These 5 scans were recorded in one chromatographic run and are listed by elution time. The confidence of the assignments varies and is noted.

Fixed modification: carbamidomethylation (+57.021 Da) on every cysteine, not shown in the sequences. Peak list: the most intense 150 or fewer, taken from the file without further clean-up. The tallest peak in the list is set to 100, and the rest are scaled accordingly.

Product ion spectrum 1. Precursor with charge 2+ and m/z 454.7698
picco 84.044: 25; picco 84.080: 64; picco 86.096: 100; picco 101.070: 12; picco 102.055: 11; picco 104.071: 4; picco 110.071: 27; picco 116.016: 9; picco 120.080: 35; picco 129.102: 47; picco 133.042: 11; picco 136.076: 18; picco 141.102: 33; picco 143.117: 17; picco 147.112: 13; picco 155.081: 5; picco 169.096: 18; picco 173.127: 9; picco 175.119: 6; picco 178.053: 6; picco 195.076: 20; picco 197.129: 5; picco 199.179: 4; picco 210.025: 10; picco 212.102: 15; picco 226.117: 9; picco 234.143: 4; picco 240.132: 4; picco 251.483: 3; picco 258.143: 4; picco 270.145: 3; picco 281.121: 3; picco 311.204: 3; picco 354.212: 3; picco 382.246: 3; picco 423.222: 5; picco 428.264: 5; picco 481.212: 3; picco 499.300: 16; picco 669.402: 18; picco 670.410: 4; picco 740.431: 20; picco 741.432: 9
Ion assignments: no assignments
Call: unknown

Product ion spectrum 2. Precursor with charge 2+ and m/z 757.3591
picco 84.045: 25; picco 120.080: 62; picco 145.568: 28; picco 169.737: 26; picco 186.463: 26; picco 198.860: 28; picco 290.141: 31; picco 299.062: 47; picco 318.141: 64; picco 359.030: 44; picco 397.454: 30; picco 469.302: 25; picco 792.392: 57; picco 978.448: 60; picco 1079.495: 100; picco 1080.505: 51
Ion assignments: 792.392 = y8 | 978.448 = y10 +GE | 1079.495 = y11 +T | 318.141 = b3-H2O | 84.045 = imm E-H2O | 120.080 = imm F | 1080.505 = y11 isotope
Call: FSTVTGESGSADTVR (uncertain, 60%)

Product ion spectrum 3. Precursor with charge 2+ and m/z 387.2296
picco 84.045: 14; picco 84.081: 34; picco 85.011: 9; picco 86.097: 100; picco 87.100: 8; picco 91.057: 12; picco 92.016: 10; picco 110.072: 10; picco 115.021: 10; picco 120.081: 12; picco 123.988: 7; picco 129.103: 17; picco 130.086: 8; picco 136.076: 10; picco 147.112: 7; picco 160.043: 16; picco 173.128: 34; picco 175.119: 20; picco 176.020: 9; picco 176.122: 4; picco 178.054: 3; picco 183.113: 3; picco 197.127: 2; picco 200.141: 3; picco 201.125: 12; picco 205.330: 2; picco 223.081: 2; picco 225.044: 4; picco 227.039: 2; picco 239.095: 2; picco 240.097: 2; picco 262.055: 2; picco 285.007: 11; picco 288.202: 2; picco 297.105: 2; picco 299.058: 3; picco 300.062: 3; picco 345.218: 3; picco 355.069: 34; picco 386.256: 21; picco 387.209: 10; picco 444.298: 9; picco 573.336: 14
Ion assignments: 175.119 = y1 +R | 288.202 = y2 +I | 345.218 = y3 +G | 444.298 = y4 +V | 573.336 = y5 +E | 201.125 = b2 +SL | 183.113 = b2-H2O | 173.128 = a2 | 84.045 = imm E-H2O | 86.097 = imm L/I | 87.100 = imm L/I isotope | 176.122 = y1 isotope
Call: SLEVGIR (favoured, 80%); or ISTSPIR (outside chance, 10%)

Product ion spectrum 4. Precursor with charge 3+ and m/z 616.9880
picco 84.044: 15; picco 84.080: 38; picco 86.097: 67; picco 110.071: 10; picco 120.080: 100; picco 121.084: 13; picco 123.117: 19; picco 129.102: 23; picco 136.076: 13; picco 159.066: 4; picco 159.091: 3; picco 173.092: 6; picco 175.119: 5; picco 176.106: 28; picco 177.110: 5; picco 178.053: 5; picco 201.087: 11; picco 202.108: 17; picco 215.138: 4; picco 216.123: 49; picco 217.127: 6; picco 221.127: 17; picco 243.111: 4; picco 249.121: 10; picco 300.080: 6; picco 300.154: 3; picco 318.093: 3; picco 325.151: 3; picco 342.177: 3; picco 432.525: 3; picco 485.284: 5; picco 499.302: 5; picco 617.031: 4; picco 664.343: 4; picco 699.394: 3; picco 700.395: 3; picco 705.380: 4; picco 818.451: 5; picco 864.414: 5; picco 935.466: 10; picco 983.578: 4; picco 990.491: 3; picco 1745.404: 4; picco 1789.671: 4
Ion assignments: no assignments
Call: not identified

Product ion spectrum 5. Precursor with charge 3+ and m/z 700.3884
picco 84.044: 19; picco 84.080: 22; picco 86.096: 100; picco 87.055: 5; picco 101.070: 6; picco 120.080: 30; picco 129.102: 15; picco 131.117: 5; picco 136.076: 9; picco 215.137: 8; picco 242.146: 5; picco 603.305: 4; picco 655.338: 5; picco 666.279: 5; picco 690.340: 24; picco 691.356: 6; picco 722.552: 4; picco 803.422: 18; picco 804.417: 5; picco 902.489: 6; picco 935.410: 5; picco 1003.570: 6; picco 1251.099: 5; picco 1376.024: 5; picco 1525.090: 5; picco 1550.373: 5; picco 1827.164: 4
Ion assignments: 603.305 = y5 | 690.340 = y6 +S | 803.422 = y7 +L | 902.489 = y8 +V | 242.146 = b2 +LQ | 215.137 = internal LT | 84.044 = imm Q-NH3 | 86.096 = imm L/I | 87.055 = imm N | 101.070 = imm Q
Call: LQNLDALTNLTVLSVQSNR (probable, 90%)

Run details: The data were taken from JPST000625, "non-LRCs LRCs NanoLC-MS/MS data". The material is from Mus musculus. FACS-sorted CD133+CD24– neural progenitor cells by H2B-GFP intensity; proteins digested and analysed by nanoLC-MS/MS on a Q Exactive, two injections per sample. Sample conditions: material: neural progenitor cells (CD133+CD24–), lateral ganglionic eminence; genotype: Tet-on H2B-GFP transgenic; treatment: doxycycline pulse at E9.5; time: embryonic day 17.5. Cleaved with trypsin. Source instrument: Q Exactive.